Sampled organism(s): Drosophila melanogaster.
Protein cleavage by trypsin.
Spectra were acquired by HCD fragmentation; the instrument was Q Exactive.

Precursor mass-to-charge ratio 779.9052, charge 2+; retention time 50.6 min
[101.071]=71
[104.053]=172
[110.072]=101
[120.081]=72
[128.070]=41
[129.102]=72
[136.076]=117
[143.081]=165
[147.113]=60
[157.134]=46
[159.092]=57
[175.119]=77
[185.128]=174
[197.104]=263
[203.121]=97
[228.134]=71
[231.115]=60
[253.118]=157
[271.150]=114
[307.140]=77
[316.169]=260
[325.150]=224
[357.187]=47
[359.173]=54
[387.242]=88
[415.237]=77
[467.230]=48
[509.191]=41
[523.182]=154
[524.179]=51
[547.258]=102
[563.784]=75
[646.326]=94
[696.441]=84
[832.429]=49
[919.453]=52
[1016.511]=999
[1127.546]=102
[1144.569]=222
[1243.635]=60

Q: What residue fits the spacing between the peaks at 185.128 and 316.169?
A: Subtraction gives 131.041, which matches the residue mass of methionine (M) (131.040).

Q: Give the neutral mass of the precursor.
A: The calculation (m/z − 1.00728) × 2 returns 1557.796 Da.

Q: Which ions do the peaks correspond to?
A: 1016.51: y10, 316.17: b3, 1144.57: y11, 185.13: b2, 104.05: imm. M, 271.15: y2-H2O, 1127.55: y11-NH3, 547.26: y5, 203.12: int. MV-CO, 646.33: y6, 387.24: a4, 415.24: b4, 175.12: y1, 563.78: y11-H2O++, 228.13: int. VQ, 101.07: imm. Q, 1243.64: y12, 231.12: int. MV, 359.17: int. MVQ, 919.45: y9, 832.43: y8, 157.13: a2

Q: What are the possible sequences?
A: LAMVQPSSVVSGNNR (confidence 0.99)

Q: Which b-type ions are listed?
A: b2, b3 and b4.